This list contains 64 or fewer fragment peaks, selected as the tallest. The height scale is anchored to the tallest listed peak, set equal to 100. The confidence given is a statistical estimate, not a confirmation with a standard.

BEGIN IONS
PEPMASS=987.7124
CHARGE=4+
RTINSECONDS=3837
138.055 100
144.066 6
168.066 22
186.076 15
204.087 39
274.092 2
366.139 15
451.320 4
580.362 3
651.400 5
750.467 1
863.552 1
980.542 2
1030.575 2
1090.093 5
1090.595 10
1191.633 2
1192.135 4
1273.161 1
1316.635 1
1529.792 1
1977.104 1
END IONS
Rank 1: [TMTpro]-NMTLFSDLVAEK[TMTpro] carrying about 1972 Da of N-glycan of unsettled composition
ID confidence: probable
Measured neutral mass: 3946.820 Da
Fragment matches:
HexNAc fragment oxonium: 138.055
HexNAc fragment oxonium: 144.066
HexNAc-2H2O oxonium: 168.066
HexNAc-H2O oxonium: 186.076
HexNAc oxonium: 204.087
HexHexNAc oxonium: 366.139
y1: 451.320
y2: 580.362
y3: 651.400
y4: 750.467
y5: 863.552
Y1 2+: 1090.093
Y1 2+ isotope: 1090.595
Y2 2+: 1191.633
Y2 2+ isotope: 1192.135

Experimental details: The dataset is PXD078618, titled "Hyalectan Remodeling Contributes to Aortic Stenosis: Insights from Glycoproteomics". The sample was prepared from Homo sapiens. Recorded for this sample: material: aortic valve leaflet; extract: guanidine HCl extract, glycopeptide enriched (HILIC-Z); multiplexed groups: control valve, noncalcified and calcified regions of diseased valve, pooled reference. Digested with trypsin. Fragment spectra were generated by HCD and measured on Orbitrap Ascend.